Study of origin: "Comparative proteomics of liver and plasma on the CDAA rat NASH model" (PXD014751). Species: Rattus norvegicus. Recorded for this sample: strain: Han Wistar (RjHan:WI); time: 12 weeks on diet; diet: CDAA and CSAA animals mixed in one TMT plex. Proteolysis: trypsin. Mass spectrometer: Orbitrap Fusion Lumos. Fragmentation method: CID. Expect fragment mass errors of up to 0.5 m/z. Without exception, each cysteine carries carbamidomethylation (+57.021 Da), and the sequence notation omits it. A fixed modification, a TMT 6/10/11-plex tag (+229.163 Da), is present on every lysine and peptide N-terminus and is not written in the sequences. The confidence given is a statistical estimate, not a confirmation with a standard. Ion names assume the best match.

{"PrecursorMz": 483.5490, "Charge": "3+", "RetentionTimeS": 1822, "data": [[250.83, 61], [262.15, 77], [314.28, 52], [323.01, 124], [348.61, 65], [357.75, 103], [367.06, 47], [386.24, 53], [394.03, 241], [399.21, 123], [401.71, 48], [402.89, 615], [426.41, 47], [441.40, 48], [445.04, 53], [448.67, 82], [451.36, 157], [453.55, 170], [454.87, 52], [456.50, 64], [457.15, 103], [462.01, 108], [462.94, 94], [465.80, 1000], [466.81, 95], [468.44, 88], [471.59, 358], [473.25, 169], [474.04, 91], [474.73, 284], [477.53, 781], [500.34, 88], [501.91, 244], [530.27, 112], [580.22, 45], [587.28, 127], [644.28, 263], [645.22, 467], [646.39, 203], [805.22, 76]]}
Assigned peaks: [(250.83, "y_4²⁺"), (262.15, "y_2"), (323.01, "y_6²⁺ or b_5²⁺"), (399.21, "y_3"), (402.89, "y_7²⁺"), (451.36, "y_8-H2O²⁺"), (473.25, "b_3"), (477.53, "parent-H2O³⁺"), (500.34, "y_4"), (530.27, "b_4"), (587.28, "y_5"), (644.28, "y_6"), (645.22, "b_5"), (646.39, "b_5 iso1"), (805.22, "b_6")]
Candidates:
  AGDGDCGSTHSR [0.99]
PTMs: only the fixed ones | Chemical formula: C52[13C]4H90N19[15N]O23S | Mass error: -4.2 ppm | Share of listed intensity explained: 49% | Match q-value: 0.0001 | Protein's organism: Rattus norvegicus | Measured neutral mass: 1447.625 Da | Specificity: one end was not made by the enzyme